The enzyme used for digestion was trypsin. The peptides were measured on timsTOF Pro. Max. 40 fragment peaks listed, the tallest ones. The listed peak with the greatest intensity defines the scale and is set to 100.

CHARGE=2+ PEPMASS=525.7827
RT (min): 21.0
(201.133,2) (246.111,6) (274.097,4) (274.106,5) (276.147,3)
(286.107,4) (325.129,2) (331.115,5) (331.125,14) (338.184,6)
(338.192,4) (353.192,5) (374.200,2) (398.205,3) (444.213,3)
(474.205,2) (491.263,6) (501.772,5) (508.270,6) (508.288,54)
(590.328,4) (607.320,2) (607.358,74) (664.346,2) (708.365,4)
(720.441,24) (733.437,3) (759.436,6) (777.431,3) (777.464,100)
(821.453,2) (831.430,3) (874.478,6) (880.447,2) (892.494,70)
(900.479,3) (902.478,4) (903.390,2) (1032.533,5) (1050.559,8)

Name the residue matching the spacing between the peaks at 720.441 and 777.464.
The residue mass of glycine (G) is 57.021, which matches the gap of 57.023.

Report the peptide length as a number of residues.
The peptide is 9 residues long.

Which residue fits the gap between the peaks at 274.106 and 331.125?
The residue mass of glycine (G) is 57.021, which matches the gap of 57.019.

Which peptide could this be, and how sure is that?
[+57.0215]-TDGLVGLYR
Reliability: 0.85
Other possibilities: none in contention

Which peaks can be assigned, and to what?
246.111: a(2)
274.106: b(2)
331.125: b(3)
338.184: y(2)
444.213: b(4)
491.263: y(4)-NH3
508.288: y(4)
590.328: y(5)-NH3
607.358: y(5)
720.441: y(6)
777.464: y(7)
874.478: y(8)-H2O
892.494: y(8)
1050.559: prec

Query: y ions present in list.
y2, y4, y5, y6, y7 and y8.

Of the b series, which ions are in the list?
b2, b3 and b4.